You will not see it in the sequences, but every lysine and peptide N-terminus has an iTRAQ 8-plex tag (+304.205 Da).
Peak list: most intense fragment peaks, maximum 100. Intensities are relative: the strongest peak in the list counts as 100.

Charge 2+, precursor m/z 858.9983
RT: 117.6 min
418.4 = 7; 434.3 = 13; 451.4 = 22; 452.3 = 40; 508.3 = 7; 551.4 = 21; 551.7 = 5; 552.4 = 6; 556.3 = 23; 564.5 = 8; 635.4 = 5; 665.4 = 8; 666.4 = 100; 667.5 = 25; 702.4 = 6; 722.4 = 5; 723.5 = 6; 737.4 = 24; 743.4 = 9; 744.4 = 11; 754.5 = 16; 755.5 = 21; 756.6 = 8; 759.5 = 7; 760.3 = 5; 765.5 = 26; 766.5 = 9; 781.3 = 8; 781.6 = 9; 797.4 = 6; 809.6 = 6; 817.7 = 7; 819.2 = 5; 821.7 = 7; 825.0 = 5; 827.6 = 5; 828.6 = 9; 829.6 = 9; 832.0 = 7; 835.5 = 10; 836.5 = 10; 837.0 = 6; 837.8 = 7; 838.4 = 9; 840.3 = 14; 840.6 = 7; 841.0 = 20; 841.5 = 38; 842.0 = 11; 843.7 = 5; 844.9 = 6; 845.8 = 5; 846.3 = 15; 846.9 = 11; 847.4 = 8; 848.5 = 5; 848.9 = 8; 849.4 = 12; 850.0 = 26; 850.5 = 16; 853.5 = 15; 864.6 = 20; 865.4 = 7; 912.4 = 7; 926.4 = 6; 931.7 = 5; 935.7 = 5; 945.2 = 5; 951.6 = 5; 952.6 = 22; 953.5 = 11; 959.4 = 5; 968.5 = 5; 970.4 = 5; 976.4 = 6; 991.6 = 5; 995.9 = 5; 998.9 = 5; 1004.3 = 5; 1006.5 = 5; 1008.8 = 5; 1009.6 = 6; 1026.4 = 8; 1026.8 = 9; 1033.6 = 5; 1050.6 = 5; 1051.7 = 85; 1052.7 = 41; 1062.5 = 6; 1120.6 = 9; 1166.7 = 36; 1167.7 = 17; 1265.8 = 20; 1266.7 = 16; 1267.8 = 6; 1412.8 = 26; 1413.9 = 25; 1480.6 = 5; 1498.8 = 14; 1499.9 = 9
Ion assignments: y1-17 at 434.3; y1 at 451.4; b1 at 452.3; y2 at 508.3; b2 at 551.4; b3 at 666.4; b3 iso1 at 667.5; a4 at 737.4; b4 at 765.5; b4 iso1 at 766.5; y5-18 at 835.5; parent-18^2 at 850.0; y5 at 853.5; b5 at 864.6; b5 iso1 at 865.4; y6 at 952.6; y6 iso1 at 953.5; y7-18 at 1033.6; y7 at 1051.7; y7 iso1 at 1052.7; b7 at 1062.5; y8 at 1166.7; y8 iso1 at 1167.7; y9 at 1265.8; b9 at 1266.7; b9 iso1 at 1267.8
Likeliest peptide: FVN(deam)VVPTFGK
Assignment confidence: 0.99
Not ruled out: n/a
Modifications: deamidation on N3
Molecular formula: C68[13C]14H129N17[15N]2O20
Calculated monoisotopic mass: 1716.0072 Da
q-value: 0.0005
Residues whose order the peaks leave open: P6-T7

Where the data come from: The sample originates from Rattus norvegicus. Sample details: strain: Sprague Dawley; material: primary neonatal cardiomyocytes; treatment: anti-Flag immunoprecipitation; medium: DMEM/F12 with 10% fetal bovine serum; mixed conditions: 3 Flag-MEF2A transfected and 3 non-transfected control IPs. The digesting enzyme was trypsin. Instrument and fragmentation method: Orbitrap Fusion, CID. The fragment scans are low resolution (about ±0.5 m/z).